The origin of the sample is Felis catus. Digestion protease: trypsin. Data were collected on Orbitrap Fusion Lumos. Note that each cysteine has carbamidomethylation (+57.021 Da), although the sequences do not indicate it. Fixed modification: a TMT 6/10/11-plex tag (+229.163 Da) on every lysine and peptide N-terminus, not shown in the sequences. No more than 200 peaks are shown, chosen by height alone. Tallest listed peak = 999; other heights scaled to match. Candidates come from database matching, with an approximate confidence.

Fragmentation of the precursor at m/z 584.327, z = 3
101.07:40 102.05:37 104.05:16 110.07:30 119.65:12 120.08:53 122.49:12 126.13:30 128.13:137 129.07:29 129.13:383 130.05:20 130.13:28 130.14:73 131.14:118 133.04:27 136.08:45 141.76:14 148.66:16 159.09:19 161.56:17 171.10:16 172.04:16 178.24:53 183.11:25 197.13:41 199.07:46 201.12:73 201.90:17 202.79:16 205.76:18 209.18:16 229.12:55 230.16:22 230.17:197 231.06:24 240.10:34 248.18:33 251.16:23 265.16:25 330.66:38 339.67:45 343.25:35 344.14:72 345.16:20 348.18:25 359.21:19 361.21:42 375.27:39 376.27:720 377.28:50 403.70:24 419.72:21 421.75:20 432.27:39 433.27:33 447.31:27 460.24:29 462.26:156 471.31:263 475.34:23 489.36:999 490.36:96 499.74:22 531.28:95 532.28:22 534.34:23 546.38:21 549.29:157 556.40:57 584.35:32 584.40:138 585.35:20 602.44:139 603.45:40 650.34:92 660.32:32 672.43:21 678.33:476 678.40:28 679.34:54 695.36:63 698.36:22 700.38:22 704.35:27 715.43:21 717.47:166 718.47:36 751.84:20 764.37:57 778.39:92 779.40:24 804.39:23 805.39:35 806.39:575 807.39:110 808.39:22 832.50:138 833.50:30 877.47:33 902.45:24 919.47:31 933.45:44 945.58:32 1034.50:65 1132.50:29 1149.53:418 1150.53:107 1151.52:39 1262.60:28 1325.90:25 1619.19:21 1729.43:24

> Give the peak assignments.
376.27 y1; 489.36 y2; 602.44 y3; 717.47 y4; 832.50 y5; 945.58 y6; 361.21 b1; 462.26 b2; 549.29 b3; 678.33 b4; 806.39 b5; 919.47 b6; 1034.50 b7; 1149.53 b8; 1262.60 b9; 531.28 b3-H2O; 660.32 b4-H2O; 902.45 b6-NH3; 1132.50 b8-NH3; 650.34 a4; 778.39 a5; 201.12 int. LD-CO; 229.12 int. LD; 231.06 int. DD; 344.14 int. LDD; 101.07 imm(Q); 102.05 imm(E); 104.05 imm(M); 230.17 whole tag; 126.13 reporter; 128.13 reporter; 129.13 reporter; 130.13 reporter; 130.14 reporter; 131.14 reporter; 377.28 y1 isotope; 490.36 y2 isotope; 532.28 b3-H2O isotope; 603.45 y3 isotope; 679.34 b4 isotope; 718.47 y4 isotope; 779.40 a5 isotope; 807.39 b5 isotope; 808.39 b5 2nd isotope; 833.50 y5 isotope; 1150.53 b8 isotope; 1151.52 b8 2nd isotope

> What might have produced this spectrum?
MTSEQLDDILK, high

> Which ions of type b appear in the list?
b1, b2, b3, b4, b5, b6, b7, b8 and b9.

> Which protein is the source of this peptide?
Sodium/potassium-transporting ATPase subunit alpha (ATP1A1, A0ABI8A2Q4), residues 703 to 713.

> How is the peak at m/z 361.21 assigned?
The ion b1 accounts for m/z 361.21: the first residue (M), charge 1+.